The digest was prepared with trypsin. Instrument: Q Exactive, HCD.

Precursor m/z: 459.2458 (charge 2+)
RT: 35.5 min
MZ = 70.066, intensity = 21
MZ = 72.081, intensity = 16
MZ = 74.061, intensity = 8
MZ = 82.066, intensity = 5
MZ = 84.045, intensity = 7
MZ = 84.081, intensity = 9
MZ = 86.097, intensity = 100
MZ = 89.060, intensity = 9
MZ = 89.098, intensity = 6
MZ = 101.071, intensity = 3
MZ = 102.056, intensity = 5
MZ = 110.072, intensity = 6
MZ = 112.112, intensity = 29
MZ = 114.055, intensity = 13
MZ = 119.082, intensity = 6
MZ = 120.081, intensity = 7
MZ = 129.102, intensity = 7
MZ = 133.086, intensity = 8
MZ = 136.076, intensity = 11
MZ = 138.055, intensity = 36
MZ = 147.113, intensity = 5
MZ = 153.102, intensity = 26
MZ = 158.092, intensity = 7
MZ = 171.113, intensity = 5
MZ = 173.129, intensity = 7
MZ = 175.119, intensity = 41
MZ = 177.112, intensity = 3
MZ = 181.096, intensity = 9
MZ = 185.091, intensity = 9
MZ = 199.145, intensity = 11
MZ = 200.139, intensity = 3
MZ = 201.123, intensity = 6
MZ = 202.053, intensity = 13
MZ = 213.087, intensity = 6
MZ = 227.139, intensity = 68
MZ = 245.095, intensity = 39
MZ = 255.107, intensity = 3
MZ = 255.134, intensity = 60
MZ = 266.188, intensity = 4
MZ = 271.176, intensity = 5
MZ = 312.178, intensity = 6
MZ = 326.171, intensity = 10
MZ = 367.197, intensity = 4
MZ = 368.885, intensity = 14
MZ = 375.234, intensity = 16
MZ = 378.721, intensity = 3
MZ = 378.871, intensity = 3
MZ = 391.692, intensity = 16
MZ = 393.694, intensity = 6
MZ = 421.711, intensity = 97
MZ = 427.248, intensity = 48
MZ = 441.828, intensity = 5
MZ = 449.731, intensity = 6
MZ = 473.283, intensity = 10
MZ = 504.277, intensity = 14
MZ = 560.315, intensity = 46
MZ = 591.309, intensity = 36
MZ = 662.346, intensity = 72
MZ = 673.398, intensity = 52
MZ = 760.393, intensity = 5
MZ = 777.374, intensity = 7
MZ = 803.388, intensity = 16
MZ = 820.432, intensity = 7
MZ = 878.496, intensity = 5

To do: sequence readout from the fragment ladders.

Taking the precursor at m/z 459.2458 with its charge of 2+, we get a neutral mass of 916.477 Da.

With water plus a proton (19.018) as the starting point, the y ladder from the C-terminus reads:
y1 175.119: +156.101 = R
y? 473.283: +298.164 = an open gap
y? 560.315: +87.032 = S
y? 673.398: +113.083 = L/I
Beyond the last y ion, up to the whole peptide (MH+): 244.09 = a gap that fits D + E, or M(+15.99) + P (order open)

b series, reading in from the N-terminus, initial value a proton (1.007):
b1 114.055: +113.048 = A with the terminal +42.01
b2 245.095: +131.040 = M

Combined: (+42.01)-AMLS{298.164}R. These steps give only the mass of each gap. L is written for L/I.

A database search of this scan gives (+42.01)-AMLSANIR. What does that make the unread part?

The gap of 298.164 is ANI, calculated 298.164.
Calculated mass 916.480 Da; observed 916.477 Da.

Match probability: 0.85
Identified fragments: y1 at 175.119, y4 at 473.283, y5 at 560.315, y6 at 673.398, b1 at 114.055, b2 at 245.095, y1-NH3 at 158.092, y2-NH3 at 271.176, L/I immonium at 86.097